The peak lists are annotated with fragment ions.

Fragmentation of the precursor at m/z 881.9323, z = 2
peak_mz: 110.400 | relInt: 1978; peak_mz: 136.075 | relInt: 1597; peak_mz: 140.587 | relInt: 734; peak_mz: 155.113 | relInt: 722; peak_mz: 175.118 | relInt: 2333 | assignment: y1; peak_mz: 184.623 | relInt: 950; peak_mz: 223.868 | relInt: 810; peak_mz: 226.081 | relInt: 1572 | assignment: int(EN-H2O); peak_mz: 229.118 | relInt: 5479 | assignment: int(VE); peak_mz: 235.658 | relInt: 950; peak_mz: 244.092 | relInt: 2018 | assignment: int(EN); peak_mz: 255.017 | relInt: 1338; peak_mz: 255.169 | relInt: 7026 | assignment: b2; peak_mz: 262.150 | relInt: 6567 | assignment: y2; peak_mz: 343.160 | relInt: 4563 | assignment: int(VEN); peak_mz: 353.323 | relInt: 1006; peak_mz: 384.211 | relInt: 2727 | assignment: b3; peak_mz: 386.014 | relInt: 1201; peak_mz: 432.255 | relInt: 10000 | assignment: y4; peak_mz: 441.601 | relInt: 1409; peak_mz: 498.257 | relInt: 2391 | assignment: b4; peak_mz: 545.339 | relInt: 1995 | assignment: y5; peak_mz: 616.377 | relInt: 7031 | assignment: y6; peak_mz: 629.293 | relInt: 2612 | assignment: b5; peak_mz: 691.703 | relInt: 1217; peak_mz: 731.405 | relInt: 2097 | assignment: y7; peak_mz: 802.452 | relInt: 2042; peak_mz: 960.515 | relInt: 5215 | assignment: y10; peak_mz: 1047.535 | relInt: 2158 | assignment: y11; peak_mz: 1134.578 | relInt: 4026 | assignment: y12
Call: [Acetyl]-LVENMSSGTADALGLSR (prob. 0.99)
Modified residues: acetylation on the N-terminus | Precursor mass error: -3.8 ppm | Intensity explained: 81% | Species: Homo sapiens

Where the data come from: Origin (species): Homo sapiens. Enzymatic digestion was performed using trypsin. MS/MS fragmentation: HCD.